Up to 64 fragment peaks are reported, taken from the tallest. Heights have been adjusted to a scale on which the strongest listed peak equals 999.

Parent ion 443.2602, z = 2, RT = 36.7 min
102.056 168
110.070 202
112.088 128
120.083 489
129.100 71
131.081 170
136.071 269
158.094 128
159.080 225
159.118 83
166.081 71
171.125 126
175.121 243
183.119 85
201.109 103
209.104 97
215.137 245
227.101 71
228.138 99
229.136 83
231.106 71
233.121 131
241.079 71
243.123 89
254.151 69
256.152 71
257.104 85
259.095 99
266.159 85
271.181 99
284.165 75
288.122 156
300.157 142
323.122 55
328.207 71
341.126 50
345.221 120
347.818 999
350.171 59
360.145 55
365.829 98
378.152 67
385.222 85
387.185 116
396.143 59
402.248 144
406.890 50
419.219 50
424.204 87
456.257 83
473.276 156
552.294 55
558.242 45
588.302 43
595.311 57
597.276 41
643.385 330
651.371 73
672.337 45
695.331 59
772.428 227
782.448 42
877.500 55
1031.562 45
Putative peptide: IEGIAGGLR
Match confidence: firm, 99%
Calculated monoisotopic mass: 884.5080 Da
Precursor error: -2.4 ppm
Protein: Gamma-glutamyl phosphate reductase (proA, P0C1E0)
Residues the ladder does not order: G7-L8
Peak assignments: 175.121: y1, 345.221: y3, 402.248: y4, 473.276: y5, 643.385: y7, 772.428: y8, 300.157: b3, 158.094: y1-NH3, 271.181: y2-NH3, 385.222: y4-NH3, 456.257: y5-NH3, 215.137: a2, 102.056: Imm-E, 112.088: Imm-R-NH3

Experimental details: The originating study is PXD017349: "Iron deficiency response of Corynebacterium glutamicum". The specimen is from Corynebacterium glutamicum ATCC 13032. The sample: strain: ATCC 13032; genotype: wild type; material: cells; medium: glucose minimal medium; time: late exponential phase; treatment: regular iron; dose: 36 µM iron. Digestion was done with trypsin. Instrument of acquisition: TripleTOF 6600.